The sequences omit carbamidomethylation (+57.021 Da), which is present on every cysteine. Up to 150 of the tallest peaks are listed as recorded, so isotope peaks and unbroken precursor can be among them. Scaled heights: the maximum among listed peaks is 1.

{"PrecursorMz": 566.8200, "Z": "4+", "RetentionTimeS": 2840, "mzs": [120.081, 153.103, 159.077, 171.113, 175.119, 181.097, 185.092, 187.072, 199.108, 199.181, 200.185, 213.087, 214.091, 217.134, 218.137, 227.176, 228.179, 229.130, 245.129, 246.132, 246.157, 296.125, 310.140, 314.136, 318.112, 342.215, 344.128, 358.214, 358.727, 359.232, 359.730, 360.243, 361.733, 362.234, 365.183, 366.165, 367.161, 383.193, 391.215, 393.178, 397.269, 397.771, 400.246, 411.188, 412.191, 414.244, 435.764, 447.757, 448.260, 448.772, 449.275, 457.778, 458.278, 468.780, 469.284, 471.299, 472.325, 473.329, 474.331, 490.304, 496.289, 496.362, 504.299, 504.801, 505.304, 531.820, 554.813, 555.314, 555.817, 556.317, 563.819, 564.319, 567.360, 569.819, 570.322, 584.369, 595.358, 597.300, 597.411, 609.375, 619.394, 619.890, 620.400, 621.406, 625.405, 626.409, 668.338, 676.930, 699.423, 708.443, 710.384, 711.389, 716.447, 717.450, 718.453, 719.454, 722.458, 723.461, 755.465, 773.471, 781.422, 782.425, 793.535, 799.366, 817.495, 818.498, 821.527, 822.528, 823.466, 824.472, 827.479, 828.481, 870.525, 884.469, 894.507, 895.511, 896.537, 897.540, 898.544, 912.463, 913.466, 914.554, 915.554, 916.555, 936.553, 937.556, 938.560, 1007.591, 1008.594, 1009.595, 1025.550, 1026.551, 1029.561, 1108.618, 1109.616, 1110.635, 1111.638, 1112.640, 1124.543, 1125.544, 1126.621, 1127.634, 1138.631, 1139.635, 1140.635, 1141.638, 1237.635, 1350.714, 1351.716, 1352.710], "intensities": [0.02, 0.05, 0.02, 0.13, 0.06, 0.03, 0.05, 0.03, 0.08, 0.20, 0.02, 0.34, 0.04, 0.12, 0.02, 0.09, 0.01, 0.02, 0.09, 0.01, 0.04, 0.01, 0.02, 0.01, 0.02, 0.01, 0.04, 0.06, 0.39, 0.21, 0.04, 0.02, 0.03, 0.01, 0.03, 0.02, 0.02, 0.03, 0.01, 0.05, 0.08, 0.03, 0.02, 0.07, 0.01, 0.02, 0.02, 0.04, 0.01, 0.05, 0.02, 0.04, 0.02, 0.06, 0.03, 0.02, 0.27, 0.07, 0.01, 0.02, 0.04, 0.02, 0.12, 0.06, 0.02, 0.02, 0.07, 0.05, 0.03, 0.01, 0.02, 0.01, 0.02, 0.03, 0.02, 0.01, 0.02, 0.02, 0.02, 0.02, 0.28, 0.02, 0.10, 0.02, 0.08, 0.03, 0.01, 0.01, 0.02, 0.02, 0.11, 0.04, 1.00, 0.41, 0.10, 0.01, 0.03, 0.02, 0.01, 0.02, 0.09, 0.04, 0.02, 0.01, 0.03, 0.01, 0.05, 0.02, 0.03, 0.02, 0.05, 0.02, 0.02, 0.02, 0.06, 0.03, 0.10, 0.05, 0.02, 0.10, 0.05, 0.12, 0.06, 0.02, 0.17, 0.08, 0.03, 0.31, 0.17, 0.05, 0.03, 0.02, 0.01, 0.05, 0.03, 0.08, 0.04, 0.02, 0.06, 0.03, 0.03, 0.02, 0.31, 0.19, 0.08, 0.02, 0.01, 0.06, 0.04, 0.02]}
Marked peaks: 175.119 y1+ +R, 246.157 y2+ +A, 472.325 y4+ +LL, 619.394 y5+ +F, 716.447 y6+ +P, 358.727 y6++, 817.495 y7+ +T, 914.554 y8+ +P, 457.778 y8++, 1126.621 y10+ +PD, 563.819 y10++, 227.176 b2+ +LL, 496.362 b4+ +LR, 625.405 b5+ +E, 722.458 b6+ +P, 361.733 b6++, 821.527 b7+ +V, 936.553 b8+ +D, 468.780 b8++, 1007.591 b9+ +A, 504.299 b9++, 1138.631 b10+ +M, 569.819 b10++, 1350.714 b12+ +PD, 229.130 y2-NH3+, 342.215 y3-NH3+, 699.423 y6-NH3+, 400.246 y7-H2O++, 896.537 y8-H2O+, 448.772 y8-H2O++, 1108.618 y10-H2O+, 554.813 y10-H2O++, 199.181 a2+, 597.411 a5+, 793.535 a7+, 1110.635 a10+, 159.077 internal-DA-CO, 171.113 internal-PT-CO, 181.097 internal-PT-H2O, 185.092 internal-PD-CO, 187.072 internal-DA, 199.108 internal-PT, 213.087 internal-PD, 217.134 internal-PF-CO, 245.129 internal-PF, 296.125 internal-DPT-H2O, 310.140 internal-PDP, 314.136 internal-DPT, 318.112 internal-DAM, 344.128 internal-MPD, 358.214 internal-PFL, 383.193 internal-PVDA, 411.188 internal-PDPT, 471.299 internal-PFLL, 496.289 internal-LREP, 556.317 internal-PTPFL, 120.081 imm(F), 200.185 a2+ M+1, 214.091 internal-PD M+1, 218.137 internal-PF-CO M+1, 228.179 b2+ M+1, 246.132 internal-PF M+1, 359.232 y6++ M+1, 359.730 y6++ M+2, 362.234 b6++ M+1, 412.191 internal-PDPT M+1, 449.275 y8-H2O++ M+1, 458.278 y8++ M+1, 469.284 b8++ M+1, 473.329 y4+ M+1, 474.331 y4+ M+2, 504.801 b9++ M+1, 505.304 b9++ M+2, 555.314 y10-H2O++ M+1, 555.817 y10-H2O++ M+2, 564.319 y10++ M+1, 570.322 b10++ M+1, 620.400 y5+ M+1, 621.406 y5+ M+2, 626.409 b5+ M+1, 717.450 y6+ M+1, 718.453 y6+ M+2, 719.454 y6+ M+3, 723.461 b6+ M+1, 818.498 y7+ M+1, 822.528 b7+ M+1, 897.540 y8-H2O+ M+1, 898.544 y8-H2O+ M+2, 915.554 y8+ M+1, 916.555 y8+ M+2, 937.556 b8+ M+1, 938.560 b8+ M+2, 1008.594 b9+ M+1, 1009.595 b9+ M+2, 1109.616 y10-H2O+ M+1, 1111.638 a10+ M+1, 1112.640 a10+ M+2, 1127.634 y10+ M+1, 1139.635 b10+ M+1, 1140.635 b10+ M+2, 1141.638 b10+ M+3, 1351.716 b12+ M+1, 1352.710 b12+ M+2
Best match: LLLREPVDAMPDPTPFLLAR (near certain)
Theoretical neutral mass: 2263.2399 Da | Precursor mass error: +4.9 ppm | Cleavages seen: 15 of 19 | Protein's organism: Homo sapiens | Measured neutral mass: 2263.251 Da | Order taken from the database: L3-R4, P11-D12

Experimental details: The sample comes from Homo sapiens. The proteins underwent trypsin digestion. Fragmentation method: HCD.